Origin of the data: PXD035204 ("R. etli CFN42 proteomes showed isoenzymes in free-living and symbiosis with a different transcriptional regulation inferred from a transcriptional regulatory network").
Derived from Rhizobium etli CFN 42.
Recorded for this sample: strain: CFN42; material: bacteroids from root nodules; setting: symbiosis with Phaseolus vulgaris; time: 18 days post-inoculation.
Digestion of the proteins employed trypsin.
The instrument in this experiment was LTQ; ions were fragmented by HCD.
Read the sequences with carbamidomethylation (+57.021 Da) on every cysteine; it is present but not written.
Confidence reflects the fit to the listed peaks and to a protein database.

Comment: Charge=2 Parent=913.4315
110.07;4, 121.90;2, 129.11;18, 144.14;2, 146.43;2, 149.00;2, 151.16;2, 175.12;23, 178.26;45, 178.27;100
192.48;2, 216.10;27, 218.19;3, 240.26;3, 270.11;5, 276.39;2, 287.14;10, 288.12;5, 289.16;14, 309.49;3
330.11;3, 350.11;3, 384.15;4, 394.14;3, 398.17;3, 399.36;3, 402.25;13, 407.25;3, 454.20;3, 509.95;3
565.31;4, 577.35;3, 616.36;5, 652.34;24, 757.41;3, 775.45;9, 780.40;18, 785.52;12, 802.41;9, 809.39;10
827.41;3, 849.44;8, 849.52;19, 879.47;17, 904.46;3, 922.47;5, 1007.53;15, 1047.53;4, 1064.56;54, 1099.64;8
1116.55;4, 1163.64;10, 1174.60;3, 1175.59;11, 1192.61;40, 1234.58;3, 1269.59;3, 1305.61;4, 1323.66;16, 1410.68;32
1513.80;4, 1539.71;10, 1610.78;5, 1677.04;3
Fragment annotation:
- 175.12: y1
- 289.16: y2
- 402.25: y3
- 565.31: y4
- 652.34: y5
- 780.40: y6
- 879.47: y7
- 1007.53: y8
- 1064.56: y9
- 1192.61: y10
- 1323.66: y11
- 1410.68: y12
- 1539.71: y13
- 1610.78: y14
- 216.10: b2
- 287.14: b3
- 1047.53: y9-NH3
- 1174.60: y10-H2O
- 1175.59: y10-NH3
- 270.11: b3-NH3
- 398.17: b4-H2O
- 288.12: AES internal
Possible sequences:
  SQAESMQGQVQSYLNR (confidence 0.99)
Mods: none
Share of listed intensity explained: 51%
Source protein: histidine kinase (feuQ, Q2KAP4)
Residues the ladder does not order: S1-Q2